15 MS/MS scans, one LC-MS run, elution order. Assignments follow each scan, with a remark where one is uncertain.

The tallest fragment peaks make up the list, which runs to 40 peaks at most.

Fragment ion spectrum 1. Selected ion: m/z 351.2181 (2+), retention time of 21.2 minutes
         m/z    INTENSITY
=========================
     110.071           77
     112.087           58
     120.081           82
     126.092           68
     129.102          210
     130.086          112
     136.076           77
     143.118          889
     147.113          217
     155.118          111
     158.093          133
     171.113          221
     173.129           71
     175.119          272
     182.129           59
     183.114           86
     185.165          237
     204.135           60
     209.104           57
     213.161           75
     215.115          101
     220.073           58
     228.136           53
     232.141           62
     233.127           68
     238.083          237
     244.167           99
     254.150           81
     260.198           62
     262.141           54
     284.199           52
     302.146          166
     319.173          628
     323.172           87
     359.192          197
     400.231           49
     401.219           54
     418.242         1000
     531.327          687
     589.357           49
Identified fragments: 175.119 is y1, 232.141 is y2, 319.173 is y3, 418.242 is y4, 531.327 is y5, 171.113 is b2, 284.199 is b3, 158.093 is y1-NH3, 215.115 is y2-NH3, 302.146 is y3-NH3, 400.231 is y4-H2O, 401.219 is y4-NH3, 143.118 is a2, 185.165 is IV-CO internal, 213.161 is IV internal, 112.087 is immonium R-NH3
Peptide call: GLIVSGR
Certainty: 0.85
Could also be: none
Molecular formula: C30H56N10O9 | Mass error: -2.2 ppm | Order not shown by the fragments: G1-L2

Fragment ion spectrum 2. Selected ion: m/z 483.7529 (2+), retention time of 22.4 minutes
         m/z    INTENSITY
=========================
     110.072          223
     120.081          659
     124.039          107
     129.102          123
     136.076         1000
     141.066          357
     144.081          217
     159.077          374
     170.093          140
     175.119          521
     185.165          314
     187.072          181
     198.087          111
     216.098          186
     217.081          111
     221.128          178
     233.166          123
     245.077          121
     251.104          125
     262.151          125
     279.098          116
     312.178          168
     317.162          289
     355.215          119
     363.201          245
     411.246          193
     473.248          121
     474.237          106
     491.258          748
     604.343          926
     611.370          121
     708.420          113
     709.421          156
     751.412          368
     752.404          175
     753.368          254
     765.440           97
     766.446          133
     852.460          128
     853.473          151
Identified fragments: 175.119 is y1, 262.151 is y2, 363.201 is y3, 491.258 is y4, 604.343 is y5, 751.412 is y6, 852.460 is y7, 216.098 is b3, 473.248 is y4-H2O, 198.087 is b3-H2O, 141.066 is GT-H2O internal, 159.077 is GT internal, 120.081 is immonium F
Peptide call: GGTFLQTSR
Certainty: 0.99
Could also be: none
Molecular formula: C41H67N13O14 | Mass error: -1.9 ppm | Order not shown by the fragments: none

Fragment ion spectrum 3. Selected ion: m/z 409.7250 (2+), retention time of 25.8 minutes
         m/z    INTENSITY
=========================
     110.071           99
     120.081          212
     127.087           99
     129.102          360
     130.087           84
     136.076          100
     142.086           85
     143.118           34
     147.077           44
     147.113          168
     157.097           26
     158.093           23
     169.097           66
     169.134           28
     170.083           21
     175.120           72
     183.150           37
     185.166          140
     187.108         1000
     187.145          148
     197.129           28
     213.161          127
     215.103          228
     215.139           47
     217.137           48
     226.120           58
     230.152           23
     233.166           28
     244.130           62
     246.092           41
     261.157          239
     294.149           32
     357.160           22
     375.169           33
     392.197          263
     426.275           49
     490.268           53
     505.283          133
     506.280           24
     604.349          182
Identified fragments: 147.113 is y1, 261.157 is y2, 392.197 is y3, 505.283 is y4, 604.349 is y5, 215.103 is b2, 129.102 is y1-H2O, 130.087 is y1-NH3, 244.130 is y2-NH3, 375.169 is y3-NH3, 187.108 is a2, 185.166 is VI-CO internal, 213.161 is VI internal, 246.092 is MN internal
Peptide call: DVVIMNK
Certainty: 0.90
Could also be: none
Molecular formula: C35H63N9O11S | Mass error: -1.6 ppm | Order not shown by the fragments: D1-V2

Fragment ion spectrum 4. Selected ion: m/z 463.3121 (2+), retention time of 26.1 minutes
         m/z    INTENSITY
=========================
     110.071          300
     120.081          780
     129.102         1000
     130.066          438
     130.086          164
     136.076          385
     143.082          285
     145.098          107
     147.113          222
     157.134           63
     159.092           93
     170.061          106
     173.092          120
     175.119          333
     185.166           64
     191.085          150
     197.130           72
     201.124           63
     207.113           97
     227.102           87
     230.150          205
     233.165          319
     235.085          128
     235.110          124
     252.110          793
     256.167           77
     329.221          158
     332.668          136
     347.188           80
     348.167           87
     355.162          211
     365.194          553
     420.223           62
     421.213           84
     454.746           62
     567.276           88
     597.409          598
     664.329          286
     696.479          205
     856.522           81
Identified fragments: 175.119 is y1, 597.409 is y5, 696.479 is y6, 230.150 is b2, 329.221 is b3
Peptide call: TKVPVLLR
Certainty: 0.40
Could also be: none

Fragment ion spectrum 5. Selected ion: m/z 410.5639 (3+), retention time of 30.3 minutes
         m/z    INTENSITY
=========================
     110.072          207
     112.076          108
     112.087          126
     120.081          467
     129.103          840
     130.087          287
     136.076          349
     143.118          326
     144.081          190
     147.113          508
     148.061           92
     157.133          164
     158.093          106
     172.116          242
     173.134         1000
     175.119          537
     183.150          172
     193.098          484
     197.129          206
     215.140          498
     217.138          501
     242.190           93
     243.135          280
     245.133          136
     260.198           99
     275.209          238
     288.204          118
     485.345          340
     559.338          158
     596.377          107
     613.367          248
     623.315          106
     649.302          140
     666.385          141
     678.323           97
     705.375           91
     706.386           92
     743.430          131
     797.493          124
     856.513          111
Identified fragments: 147.113 is y1, 275.209 is y2, 485.345 is y4, 743.430 is y6, 856.513 is y7, 245.133 is b2, 129.103 is y1-H2O, 130.087 is y1-NH3, 596.377 is y5-H2O, 217.138 is a2
Peptide call: MLELEEPIKK
Certainty: 0.98
Could also be: none
Molecular formula: C55H96N12O17S | Mass error: -3.1 ppm | Order not shown by the fragments: M1-L2, P7-I8

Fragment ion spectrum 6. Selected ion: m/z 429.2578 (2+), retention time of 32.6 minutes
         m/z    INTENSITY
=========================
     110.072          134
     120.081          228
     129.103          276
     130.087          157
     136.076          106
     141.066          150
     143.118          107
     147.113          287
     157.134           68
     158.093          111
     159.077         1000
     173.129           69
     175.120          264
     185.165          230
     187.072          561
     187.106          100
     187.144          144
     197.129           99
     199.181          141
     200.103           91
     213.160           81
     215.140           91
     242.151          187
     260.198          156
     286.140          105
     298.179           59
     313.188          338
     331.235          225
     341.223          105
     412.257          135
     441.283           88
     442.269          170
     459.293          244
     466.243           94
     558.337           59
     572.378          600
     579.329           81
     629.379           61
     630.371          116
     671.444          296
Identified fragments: 147.113 is y1, 260.198 is y2, 331.235 is y3, 459.293 is y4, 572.378 is y5, 671.444 is y6, 187.072 is b2, 286.140 is b3, 129.103 is y1-H2O, 130.087 is y1-NH3, 441.283 is y4-H2O, 442.269 is y4-NH3, 159.077 is a2, 185.165 is VI-CO internal, 200.103 is QA internal, 213.160 is VI internal, 242.151 is IQ internal, 313.188 is IQA internal, 412.257 is AVIQ internal
Peptide call: DAVIQALK
Certainty: 0.95
Could also be: none
Molecular formula: C38H68N10O12 | Mass error: -0.9 ppm | Order not shown by the fragments: D1-A2

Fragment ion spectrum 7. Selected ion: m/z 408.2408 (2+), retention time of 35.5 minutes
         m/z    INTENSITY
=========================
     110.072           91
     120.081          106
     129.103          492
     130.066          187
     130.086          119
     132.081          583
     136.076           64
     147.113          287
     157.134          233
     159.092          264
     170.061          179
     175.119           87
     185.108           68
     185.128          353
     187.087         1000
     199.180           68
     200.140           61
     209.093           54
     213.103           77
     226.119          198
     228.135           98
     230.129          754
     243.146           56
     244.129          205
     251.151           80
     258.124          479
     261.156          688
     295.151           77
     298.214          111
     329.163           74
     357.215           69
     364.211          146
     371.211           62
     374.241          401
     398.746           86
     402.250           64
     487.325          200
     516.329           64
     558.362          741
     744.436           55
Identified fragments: 147.113 is y1, 261.156 is y2, 374.241 is y3, 487.325 is y4, 558.362 is y5, 744.436 is y6, 258.124 is b2, 329.163 is b3, 129.103 is y1-H2O, 130.086 is y1-NH3, 243.146 is y2-H2O, 244.129 is y2-NH3, 357.215 is y3-NH3, 364.211 is y6-NH3++, 230.129 is a2, 157.134 is AL-CO internal, 185.128 is AL internal, 200.140 is LN-CO internal, 228.135 is LN internal, 298.214 is ALL internal, 371.211 is WAL internal, 159.092 is immonium W
Peptide call: AWALLNK
Certainty: 0.98
Could also be: none
Molecular formula: C39H62N10O9 | Mass error: -3.8 ppm | Order not shown by the fragments: none

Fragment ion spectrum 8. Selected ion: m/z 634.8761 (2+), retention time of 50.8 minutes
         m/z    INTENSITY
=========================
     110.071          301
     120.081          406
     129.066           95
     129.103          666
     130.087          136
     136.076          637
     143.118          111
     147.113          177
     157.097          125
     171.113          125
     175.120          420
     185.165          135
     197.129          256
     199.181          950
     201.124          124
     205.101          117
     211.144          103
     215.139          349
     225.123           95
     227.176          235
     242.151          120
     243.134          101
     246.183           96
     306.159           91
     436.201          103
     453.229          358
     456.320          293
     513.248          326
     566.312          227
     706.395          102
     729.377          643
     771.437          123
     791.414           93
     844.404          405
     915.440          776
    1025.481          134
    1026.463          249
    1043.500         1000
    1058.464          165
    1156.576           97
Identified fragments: 147.113 is y1, 246.183 is y2, 456.320 is y4, 243.134 is b2, 129.103 is y1-H2O, 130.087 is y1-NH3, 225.123 is b2-H2O, 215.139 is a2
Peptide call: EIESQLLPIVK
Certainty: 0.80
Could also be: none

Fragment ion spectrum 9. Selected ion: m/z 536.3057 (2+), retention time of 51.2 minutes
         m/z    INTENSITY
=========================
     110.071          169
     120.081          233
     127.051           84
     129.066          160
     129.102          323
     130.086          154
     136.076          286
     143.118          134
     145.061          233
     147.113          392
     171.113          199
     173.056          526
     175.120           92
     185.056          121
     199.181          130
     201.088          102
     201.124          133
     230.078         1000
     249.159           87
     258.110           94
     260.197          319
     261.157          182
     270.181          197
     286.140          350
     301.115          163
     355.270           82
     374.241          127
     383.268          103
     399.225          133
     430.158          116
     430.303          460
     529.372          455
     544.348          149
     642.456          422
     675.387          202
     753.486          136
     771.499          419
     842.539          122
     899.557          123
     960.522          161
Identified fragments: 147.113 is y1, 529.372 is y5, 642.456 is y6, 771.499 is y7, 842.539 is y8, 230.078 is b2, 301.115 is b3, 430.158 is b4, 129.102 is y1-H2O, 130.086 is y1-NH3, 753.486 is y7-H2O, 270.181 is IGV internal, 383.268 is IIGV internal
Peptide call: DNAELIIGVK
Certainty: 0.45
Could also be: DNAELILGVK (prob. 0.45)
Likely also present: LGDIMGILNK/2 at m/z 537.30, with 171.113 is b2, 261.157 is y2, 286.140 is b3, 374.241 is y3, 399.225 is b4, 544.348 is y5, 675.387 is y6, 960.522 is y9

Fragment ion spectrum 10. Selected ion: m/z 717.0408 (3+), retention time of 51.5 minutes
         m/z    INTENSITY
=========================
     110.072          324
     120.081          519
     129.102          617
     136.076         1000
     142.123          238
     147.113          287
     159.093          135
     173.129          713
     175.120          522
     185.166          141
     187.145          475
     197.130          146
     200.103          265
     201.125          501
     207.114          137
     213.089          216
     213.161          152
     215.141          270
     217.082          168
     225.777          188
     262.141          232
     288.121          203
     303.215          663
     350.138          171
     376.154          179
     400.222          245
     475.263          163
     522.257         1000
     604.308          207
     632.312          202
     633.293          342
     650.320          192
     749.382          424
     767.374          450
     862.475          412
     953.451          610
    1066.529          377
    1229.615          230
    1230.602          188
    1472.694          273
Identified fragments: 147.113 is y1, 262.141 is y2, 522.257 is y4, 650.320 is y5, 749.382 is y6, 862.475 is y7, 201.125 is b2, 400.222 is b4, 129.102 is y1-H2O, 632.312 is y5-H2O, 633.293 is y5-NH3, 173.129 is a2, 185.166 is LV-CO internal, 200.103 is AQ internal, 213.089 is PD internal, 213.161 is LV internal, 376.154 is PYD internal, 136.076 is immonium Y
Peptide call: SIAQISTPDSSSILVQPYDK
Certainty: 0.90
Could also be: none
Molecular formula: C94H153N23O34 | Mass error: +2.6 ppm | Order not shown by the fragments: S1-I2, A3-Q4, I5-I13, P17-Y18
Likely also present: ITDAYLDQYLWYEGDKR/3 at m/z 717.02, with 175.120 is y1, 215.141 is b2, 303.215 is y2, 475.263 is y4, 604.308 is y5, 767.374 is y6, 953.451 is y7, 1472.694 is y11

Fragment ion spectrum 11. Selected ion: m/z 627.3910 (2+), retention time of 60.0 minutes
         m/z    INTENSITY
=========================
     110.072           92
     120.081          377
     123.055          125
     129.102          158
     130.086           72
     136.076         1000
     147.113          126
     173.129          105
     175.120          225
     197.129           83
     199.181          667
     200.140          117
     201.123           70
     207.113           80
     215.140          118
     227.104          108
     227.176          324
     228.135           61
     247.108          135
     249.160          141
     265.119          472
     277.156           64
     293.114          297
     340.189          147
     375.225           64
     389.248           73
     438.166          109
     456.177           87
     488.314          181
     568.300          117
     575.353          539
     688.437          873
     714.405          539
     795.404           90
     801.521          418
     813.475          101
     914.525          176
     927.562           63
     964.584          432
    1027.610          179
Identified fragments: 147.113 is y1, 375.225 is y3, 488.314 is y4, 714.405 is y6, 813.475 is y7, 914.525 is y8, 1027.610 is y9, 227.176 is b2, 129.102 is y1-H2O, 130.086 is y1-NH3, 199.181 is a2, 340.189 is PEL internal, 568.300 is PELLD internal
Peptide call: LIITVPELLDK
Certainty: 0.98
Could also be: none
Molecular formula: C59H104N12O17 | Mass error: +2.6 ppm | Order not shown by the fragments: P6-E7, L9-D10

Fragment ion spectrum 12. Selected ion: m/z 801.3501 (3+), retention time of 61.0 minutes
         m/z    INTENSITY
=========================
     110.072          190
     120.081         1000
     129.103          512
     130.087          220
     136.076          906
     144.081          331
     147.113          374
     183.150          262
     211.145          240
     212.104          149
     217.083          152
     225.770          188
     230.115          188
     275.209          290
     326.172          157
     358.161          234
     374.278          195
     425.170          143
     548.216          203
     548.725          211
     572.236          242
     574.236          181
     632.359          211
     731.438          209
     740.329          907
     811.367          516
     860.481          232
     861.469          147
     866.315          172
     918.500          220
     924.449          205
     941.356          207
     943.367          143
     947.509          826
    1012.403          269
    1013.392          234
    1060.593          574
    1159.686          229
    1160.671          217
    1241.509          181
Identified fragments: 147.113 is y1, 740.329 is y6, 811.367 is y7, 924.449 is y8, 129.103 is y1-H2O, 130.087 is y1-NH3, 866.315 is b7-NH3, 120.081 is immonium F, 136.076 is immonium Y
Peptide call: QYNM[Oxidation]DNTLDGFYIAPSFM[Oxidation]DK
Certainty: 0.60
Could also be: none

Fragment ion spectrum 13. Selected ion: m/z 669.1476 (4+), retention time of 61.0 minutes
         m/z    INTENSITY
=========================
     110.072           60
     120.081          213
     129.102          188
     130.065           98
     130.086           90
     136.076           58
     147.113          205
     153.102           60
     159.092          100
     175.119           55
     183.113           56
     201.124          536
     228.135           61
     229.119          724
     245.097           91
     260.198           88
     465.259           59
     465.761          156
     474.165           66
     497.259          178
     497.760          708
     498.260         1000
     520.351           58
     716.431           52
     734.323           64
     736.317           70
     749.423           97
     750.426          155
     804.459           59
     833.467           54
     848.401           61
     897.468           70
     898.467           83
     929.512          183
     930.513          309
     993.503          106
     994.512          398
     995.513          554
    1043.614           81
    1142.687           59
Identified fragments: 147.113 is y1, 716.431 is y6, 1043.614 is y9, 1142.687 is y10, 228.135 is b2, 129.102 is y1-H2O, 130.086 is y1-NH3
Peptide call: LNGIALRVPTPNVSVVDLVVNVEKK
Certainty: 0.60
Could also be: none

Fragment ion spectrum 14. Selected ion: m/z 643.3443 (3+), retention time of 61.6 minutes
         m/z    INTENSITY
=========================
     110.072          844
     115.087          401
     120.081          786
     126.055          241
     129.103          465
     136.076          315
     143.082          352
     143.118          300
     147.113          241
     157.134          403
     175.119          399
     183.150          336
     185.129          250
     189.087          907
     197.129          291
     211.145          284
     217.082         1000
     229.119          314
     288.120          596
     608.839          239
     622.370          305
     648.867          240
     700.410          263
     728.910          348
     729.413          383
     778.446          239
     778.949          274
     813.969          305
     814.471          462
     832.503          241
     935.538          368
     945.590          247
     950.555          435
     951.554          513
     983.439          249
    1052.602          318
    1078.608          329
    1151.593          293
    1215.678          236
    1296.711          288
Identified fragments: 147.113 is y1, 951.554 is y8, 1052.602 is y9, 1296.711 is y11, 648.867 is y11++, 143.082 is b2, 129.103 is y1-H2O, 115.087 is a2, 120.081 is immonium F
Peptide call: AAVEFNPFTSVFETLKK
Certainty: 0.90
Could also be: none
Molecular formula: C91H138N20O26 | Mass error: +1.0 ppm | Order not shown by the fragments: V3-N6, P7-F8, S10-K16

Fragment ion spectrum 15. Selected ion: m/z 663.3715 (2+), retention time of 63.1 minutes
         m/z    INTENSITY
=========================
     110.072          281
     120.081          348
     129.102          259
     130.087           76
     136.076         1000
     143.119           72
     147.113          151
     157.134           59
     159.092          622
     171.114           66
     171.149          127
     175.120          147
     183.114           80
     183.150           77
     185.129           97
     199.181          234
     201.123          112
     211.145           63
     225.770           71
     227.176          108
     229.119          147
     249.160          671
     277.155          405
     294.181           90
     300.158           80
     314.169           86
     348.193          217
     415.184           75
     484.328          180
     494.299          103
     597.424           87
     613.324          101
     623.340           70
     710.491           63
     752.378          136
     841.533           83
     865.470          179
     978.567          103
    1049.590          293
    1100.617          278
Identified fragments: 147.113 is y1, 294.181 is y2, 494.299 is y4, 623.340 is y5, 752.378 is y6, 865.470 is y7, 1049.590 is y9, 277.155 is b2, 348.193 is b3, 129.102 is y1-H2O, 130.087 is y1-NH3, 249.160 is a2, 157.134 is LA-CO internal, 183.114 is SL-H2O internal, 185.129 is LA internal, 199.181 is LL-CO internal, 201.123 is SL internal, 227.176 is LL internal, 120.081 is immonium F, 136.076 is immonium Y
Peptide call: YLALLEESLFK
Certainty: 0.95
Could also be: none
Molecular formula: C64H100N12O18 | Mass error: +0.4 ppm | Order not shown by the fragments: Y1-L2, S8-L9

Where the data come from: The protein sample was treated with trypsin for digestion. The fragments were produced by HCD.